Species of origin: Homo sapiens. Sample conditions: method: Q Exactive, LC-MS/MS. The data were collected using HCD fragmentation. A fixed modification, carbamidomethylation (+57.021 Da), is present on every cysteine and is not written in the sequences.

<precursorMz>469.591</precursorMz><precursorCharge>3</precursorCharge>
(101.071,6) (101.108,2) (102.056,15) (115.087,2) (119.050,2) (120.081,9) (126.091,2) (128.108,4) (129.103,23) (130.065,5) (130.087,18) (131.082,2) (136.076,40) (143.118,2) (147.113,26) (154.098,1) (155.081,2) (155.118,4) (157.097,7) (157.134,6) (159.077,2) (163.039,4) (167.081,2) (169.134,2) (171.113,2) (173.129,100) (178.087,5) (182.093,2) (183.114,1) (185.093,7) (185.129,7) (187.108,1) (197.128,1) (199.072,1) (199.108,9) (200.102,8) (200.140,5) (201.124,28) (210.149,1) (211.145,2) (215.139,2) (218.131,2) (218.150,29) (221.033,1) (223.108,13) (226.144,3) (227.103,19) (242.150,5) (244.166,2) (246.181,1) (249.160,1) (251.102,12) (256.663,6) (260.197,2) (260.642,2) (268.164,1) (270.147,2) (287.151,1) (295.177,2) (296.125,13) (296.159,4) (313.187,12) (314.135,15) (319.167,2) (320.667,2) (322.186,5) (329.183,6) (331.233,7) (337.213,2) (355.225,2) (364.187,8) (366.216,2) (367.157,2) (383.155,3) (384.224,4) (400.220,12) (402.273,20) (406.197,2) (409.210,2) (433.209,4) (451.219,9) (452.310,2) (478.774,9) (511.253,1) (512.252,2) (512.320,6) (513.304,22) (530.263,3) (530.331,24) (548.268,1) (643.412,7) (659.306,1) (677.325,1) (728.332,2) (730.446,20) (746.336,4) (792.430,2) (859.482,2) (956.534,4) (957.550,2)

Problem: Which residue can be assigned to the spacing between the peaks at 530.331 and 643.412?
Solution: The step is 113.081; leucine or isoleucine (L/I) has residue mass 113.084 and matches it.

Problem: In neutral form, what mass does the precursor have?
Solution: 1405.751 Da = 3 × (m/z − 1.00728).

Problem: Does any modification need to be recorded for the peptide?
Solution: None to report.

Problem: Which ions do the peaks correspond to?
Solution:
101.071  Q immonium
101.108  K immonium
102.056  E immonium
129.103  y(1)-H2O
130.087  y(1)-NH3
136.076  Y immonium
147.113  y(1)
157.097  SP-CO internal
157.134  AI-CO internal
167.081  SP-H2O internal
173.129  a(2)
183.114  b(2)-H2O
185.093  SP internal
185.129  AI internal
199.108  PE-CO internal
200.102  QA internal
200.140  y(2)-H2O
201.124  b(2)
218.150  y(2)
223.108  YS-CO internal
227.103  PE internal
242.150  IQ internal
251.102  YS internal
296.125  SPE-H2O internal
313.187  IQA internal
314.135  SPE internal
329.183  SIQ internal
331.233  y(3)
364.187  b(3)
384.224  QAIA internal
400.220  SIQA internal
402.273  y(4)
433.209  b(4)-H2O
451.219  b(4)
478.774  y(9)^2
513.304  y(5)-NH3
530.263  b(5)-H2O
530.331  y(5)
548.268  b(5)
643.412  y(6)
659.306  b(6)-H2O
677.325  b(6)
730.446  y(7)
746.336  b(7)-H2O
859.482  y(8)
956.534  y(9)

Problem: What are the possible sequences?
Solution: SLYSPESIQAIAK [confident, 99%]

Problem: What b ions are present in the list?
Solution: b2, b3, b4, b5 and b6.

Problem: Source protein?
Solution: D-beta-hydroxybutyrate dehydrogenase, mitochondrial (BDH1, Q02338), residues 246 to 258.